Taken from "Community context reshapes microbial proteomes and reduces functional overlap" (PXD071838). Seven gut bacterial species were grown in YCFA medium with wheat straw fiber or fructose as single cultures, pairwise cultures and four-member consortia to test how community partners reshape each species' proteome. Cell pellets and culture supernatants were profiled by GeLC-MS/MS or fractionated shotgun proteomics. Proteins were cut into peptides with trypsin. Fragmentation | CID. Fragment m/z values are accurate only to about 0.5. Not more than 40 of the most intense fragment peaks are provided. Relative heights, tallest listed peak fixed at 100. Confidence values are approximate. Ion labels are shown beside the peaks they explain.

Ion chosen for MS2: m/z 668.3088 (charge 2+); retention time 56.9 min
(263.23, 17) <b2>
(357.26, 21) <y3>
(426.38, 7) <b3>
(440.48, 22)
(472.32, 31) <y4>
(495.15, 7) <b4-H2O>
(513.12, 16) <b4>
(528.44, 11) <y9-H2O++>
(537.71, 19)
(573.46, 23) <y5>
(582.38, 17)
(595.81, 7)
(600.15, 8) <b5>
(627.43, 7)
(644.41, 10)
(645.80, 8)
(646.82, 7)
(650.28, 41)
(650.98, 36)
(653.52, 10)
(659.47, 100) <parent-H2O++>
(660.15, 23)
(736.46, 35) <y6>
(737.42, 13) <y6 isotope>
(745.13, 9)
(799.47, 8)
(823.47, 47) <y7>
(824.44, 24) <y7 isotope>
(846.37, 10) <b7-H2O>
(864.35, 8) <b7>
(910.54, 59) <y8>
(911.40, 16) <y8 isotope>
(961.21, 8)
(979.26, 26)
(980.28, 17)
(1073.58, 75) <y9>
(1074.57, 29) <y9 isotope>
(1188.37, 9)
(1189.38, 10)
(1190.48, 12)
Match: FDYSSYTDPIK [99%]
Formula: C62H86N12O21
Precursor mass error: -0.0 ppm
Bond coverage: 7 of 10
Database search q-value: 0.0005
Neutral mass: 1334.603 Da
Stretches of unproven order: F1-D2, P9-K11